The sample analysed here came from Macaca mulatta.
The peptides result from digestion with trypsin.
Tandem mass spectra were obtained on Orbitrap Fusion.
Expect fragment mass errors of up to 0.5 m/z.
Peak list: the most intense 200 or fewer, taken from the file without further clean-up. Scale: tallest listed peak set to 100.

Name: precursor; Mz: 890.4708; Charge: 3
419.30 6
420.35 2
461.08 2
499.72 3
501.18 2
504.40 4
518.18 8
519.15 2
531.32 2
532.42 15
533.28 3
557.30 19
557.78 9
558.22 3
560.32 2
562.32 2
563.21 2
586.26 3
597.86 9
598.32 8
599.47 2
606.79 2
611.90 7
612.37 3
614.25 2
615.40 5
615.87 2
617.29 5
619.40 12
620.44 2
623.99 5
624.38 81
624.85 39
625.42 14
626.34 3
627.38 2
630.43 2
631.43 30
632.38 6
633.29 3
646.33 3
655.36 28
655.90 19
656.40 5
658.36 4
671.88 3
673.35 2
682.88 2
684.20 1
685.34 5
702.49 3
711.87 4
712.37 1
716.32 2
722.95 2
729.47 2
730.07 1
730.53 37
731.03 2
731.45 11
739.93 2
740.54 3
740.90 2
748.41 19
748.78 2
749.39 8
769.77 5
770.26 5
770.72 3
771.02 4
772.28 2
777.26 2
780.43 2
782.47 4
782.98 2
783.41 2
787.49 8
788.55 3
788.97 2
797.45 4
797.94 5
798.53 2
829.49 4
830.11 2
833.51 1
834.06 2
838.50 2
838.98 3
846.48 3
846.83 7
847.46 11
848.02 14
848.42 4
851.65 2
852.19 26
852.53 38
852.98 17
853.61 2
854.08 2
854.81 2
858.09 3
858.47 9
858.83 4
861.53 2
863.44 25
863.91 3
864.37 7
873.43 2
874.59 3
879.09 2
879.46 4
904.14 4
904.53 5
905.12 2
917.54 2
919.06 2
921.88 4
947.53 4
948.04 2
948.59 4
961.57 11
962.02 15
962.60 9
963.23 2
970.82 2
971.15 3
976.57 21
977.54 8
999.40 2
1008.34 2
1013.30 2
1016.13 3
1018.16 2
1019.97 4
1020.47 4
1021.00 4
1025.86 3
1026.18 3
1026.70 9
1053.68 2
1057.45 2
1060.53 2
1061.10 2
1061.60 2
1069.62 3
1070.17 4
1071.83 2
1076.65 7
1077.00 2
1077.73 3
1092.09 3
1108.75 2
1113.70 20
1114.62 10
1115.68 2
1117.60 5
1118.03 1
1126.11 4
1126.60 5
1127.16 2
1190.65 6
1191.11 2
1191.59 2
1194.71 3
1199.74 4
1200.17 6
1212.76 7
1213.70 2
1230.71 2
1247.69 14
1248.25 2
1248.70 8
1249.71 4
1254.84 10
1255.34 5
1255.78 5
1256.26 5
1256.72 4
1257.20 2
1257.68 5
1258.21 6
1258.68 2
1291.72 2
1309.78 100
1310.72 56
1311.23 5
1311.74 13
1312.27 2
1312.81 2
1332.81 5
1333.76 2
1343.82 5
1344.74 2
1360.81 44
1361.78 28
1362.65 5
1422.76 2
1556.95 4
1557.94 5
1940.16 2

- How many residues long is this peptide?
  Residues: 21.

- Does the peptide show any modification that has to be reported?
  Yes, the peptide carries a TMTpro tag on the N-terminus and carbamidomethylation on C6.

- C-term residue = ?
  Proline, i.e. P.

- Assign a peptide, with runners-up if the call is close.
  (+304.21)-NIVVGC(+57.02)ENGLPVHLDESIFRP - 99%

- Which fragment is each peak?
  - y11, 1309.78
- b9++, 624.38
- y11 M+1, 1310.72
- b10, 1360.81
- b20+++, 852.53
- b4, 730.53
- b3, 631.43
- y11++, 655.36
- b10 M+1, 1361.78
- y7, 863.44
- y8, 976.57
- y9, 1113.70
- y6, 748.41
- y9++, 557.30
- b2 or y4, 532.42
- b9, 1247.69
- y5, 619.40
- b13++, 847.46
- b15++ or y17-H2O++, 961.57
- y9 M+1, 1114.62
- y10-H2O++, 597.86
- y8 M+1, 977.54
- b5, 787.49
- y10, 1212.76
- b7, 1076.65
- b8, 1190.65
- b3 M+1, 632.38
- b12 M+1, 1557.94
- y14++, 797.45
- b12, 1556.95
- b19++, 1199.74
- b6, 947.53
- a2, 504.40
- b14++, 904.14
- b16++, 1026.18
- b5 M+1, 788.55
- y13++, 740.54
- b11++, 729.47
- y5 M+1, 620.44
- y10 M+1, 1213.70

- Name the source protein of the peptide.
  Angiogenin (ANG, Q8WN63), residues 126 to 146 (not unique: other genes encoding it, 2).

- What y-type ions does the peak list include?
  y5, y6, y7, y8, y9, y10, y11, y13 and y14.

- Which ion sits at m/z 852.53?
  It is b20+++ at m/z 852.53: the first 20 residues (NIVVGCENGLPVHLDESIFR), charge 3+.